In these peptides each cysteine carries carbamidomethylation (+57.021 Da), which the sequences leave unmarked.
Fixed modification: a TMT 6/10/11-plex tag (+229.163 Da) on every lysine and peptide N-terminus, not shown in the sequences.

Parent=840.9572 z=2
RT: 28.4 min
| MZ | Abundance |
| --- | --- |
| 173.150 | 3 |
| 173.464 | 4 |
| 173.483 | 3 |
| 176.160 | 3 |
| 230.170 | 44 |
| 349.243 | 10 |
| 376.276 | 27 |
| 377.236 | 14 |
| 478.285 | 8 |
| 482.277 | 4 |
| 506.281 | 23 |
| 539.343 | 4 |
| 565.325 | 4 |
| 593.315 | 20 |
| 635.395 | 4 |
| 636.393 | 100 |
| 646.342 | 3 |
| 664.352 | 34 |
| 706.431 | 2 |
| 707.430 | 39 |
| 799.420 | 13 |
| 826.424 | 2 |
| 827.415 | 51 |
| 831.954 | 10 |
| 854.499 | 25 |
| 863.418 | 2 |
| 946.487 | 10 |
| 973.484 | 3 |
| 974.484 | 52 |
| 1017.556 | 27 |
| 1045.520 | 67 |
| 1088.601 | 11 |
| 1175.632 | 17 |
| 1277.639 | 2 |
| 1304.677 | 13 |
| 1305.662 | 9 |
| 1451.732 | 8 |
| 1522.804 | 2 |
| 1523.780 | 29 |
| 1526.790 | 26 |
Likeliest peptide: FESAYFAPYK (99%)
PTMs: only the fixed ones | Molecular formula: C77[13C]8H119N13[15N]2O20 | Mass error: +2.0 ppm | Precursor neutral mass: 1679.900 Da | Order not shown by the fragments: none
Labelled peaks: 230.170 intact tag, 349.243 a1, 376.276 y1, 377.236 b1, 478.285 a2, 506.281 b2, 539.343 y2, 565.325 a3, 593.315 b3, 636.393 y3, 646.342 b4-H2O, 664.352 b4, 707.430 y4, 799.420 a5, 827.415 b5, 831.954 prec-H2O^2+, 854.499 y5, 946.487 a6, 974.484 b6, 1017.556 y6, 1045.520 b7, 1088.601 y7, 1175.632 y8, 1304.677 y9

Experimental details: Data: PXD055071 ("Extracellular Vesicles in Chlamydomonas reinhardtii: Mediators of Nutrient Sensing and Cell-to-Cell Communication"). The biological source of the sample is Chlamydomonas reinhardtii. Conditions of this sample: material: extracellular vesicles from culture medium. Protease for the digest: trypsin. Spectra were recorded on Orbitrap Fusion using HCD fragmentation.